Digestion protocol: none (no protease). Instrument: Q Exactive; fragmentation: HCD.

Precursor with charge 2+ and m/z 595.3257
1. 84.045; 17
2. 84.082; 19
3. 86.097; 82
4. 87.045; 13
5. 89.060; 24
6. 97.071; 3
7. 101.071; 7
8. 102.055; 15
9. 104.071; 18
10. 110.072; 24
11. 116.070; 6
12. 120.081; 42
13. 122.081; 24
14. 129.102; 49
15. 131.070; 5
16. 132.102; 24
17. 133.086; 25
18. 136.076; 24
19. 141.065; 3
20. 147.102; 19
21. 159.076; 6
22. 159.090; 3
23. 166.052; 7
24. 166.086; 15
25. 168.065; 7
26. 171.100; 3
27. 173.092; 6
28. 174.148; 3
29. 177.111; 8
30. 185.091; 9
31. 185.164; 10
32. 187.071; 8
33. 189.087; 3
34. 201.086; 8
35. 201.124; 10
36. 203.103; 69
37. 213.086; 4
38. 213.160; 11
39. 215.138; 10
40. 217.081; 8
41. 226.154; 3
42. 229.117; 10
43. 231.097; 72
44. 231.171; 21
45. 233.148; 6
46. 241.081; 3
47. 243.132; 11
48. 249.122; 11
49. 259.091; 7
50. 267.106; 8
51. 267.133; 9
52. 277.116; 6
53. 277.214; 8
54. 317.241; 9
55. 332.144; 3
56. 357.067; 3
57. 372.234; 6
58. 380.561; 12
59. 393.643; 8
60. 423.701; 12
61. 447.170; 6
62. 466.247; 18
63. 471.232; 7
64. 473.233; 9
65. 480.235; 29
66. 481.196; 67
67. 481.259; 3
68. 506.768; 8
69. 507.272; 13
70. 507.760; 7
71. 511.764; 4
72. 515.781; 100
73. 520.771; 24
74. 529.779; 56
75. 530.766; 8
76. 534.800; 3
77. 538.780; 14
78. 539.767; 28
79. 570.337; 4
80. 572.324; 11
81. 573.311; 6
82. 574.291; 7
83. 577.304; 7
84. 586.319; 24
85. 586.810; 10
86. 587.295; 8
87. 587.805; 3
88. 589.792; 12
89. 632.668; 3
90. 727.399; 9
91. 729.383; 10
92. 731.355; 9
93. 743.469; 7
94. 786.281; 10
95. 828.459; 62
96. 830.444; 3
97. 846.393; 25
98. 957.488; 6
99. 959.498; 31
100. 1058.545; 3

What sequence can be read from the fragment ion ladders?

Precursor m/z = 595.3257, charge = 2+, neutral mass = 1188.637 Da.

Reading from the C-terminal end, the y series starts at water plus a proton (19.018):
y1 132.102: +113.084 = L/I
y2 231.171: +99.069 = V
y 743.469: +512.298 = a stretch of undetermined residues
Taking the last y ion from MH+ leaves 446.18 = a stretch of undetermined residues

The b series is read from the N-terminus and starts from a proton (1.007):
b2 231.097: +230.090 = a gap consistent with E + T, or M + V
b3 332.144: +101.047 = T
b4 447.170: +115.026 = D
b6 731.355: +284.185 = a gap consistent with K + R
b7 846.393: +115.038 = D
b9 1058.545: +212.152 = a gap consistent with L/I + V
MH+ less water exceeds the last b ion by 113.09, corresponding to L/I

The complement of y 231.171 lies 113.09 from b 846.393: L/I

The steps fix [230.090 Da]TD[284.185 Da]DLVL, where a mass stands for residues that they leave open. Any L could be I.

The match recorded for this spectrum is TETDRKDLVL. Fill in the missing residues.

The gap of 230.090 is TE, calculated 230.090.
The gap of 284.185 is RK, calculated 284.196.
Total: 1188.635 Da calculated, 1188.637 Da from the precursor.

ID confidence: firm
Interpreted peaks: 86.097 (imm. L/I); 231.097 (b2); 203.103 (a2); 529.779 (b9++); 959.498 (b8); 480.235 (b8++); 846.393 (b7); 520.771 (b9-H2O++); 586.319 (precursor-H2O++); 132.102 (y1); 231.171 (y2); 84.082 (imm. K-NH3); 84.045 (imm. E-H2O); 102.055 (imm. E); 423.701 (b7++); 213.160 (y2-H2O); 586.810 (precursor-NH3++); 731.355 (b6); 743.469 (y6); 471.232 (b8-H2O++); 447.170 (b4); 213.086 (b2-H2O); 1058.545 (b9); 332.144 (b3)